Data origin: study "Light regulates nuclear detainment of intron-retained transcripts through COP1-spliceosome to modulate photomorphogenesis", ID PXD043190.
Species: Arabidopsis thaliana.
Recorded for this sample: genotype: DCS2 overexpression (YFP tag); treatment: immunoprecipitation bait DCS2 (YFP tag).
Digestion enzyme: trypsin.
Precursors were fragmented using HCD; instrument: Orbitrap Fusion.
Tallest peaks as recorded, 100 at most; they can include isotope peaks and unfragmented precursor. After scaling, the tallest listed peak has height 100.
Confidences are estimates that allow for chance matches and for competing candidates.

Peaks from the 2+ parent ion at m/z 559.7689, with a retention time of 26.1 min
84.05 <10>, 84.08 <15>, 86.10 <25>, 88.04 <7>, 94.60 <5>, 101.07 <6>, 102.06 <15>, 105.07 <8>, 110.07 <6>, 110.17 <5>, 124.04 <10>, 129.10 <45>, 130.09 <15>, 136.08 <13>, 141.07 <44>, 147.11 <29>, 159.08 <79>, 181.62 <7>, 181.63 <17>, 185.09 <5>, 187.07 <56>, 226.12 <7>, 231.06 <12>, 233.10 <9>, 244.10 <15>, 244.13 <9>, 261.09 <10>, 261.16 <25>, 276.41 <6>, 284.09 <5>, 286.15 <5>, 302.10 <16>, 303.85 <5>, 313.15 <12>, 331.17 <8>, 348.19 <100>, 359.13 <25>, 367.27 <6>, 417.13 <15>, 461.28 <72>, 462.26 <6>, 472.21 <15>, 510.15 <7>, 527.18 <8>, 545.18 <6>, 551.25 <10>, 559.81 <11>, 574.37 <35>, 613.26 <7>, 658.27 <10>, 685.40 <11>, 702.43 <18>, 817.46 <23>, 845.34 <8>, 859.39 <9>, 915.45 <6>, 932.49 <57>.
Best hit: GEDDQIISNK
Confidence in the match: 99%
Not ruled out: nothing close
Molecular formula: C45H75N13O20 | Calculated mass: 1117.5251 Da | Share of listed intensity explained: 76% | Bonds covered: 8 of 9 | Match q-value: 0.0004 | Measured neutral mass: 1117.523 Da | Residues the ladder does not order: G1-E2
Matched peaks: imm E-H2O = 84.05, imm K-NH3 = 84.08, imm L/I = 86.10, imm D = 88.04, imm Q = 101.07, imm E = 102.06, y1-H2O = 129.10, y1-NH3 = 130.09, y1 = 147.11, a2 = 159.08, b2 = 187.07, int. DD = 231.06, int. DQ = 244.10, y2-NH3 = 244.13, y2 = 261.16, b3-H2O = 284.09, b3 = 302.10, y3-NH3 = 331.17, y3 = 348.19, int. DDQ = 359.13, b4 = 417.13, y4 = 461.28, int. DDQI = 472.21, b5-H2O = 527.18, y5 = 574.37, b6 = 658.27, y6-NH3 = 685.40, y6 = 702.43, y7 = 817.46, y8-NH3 = 915.45, y8 = 932.49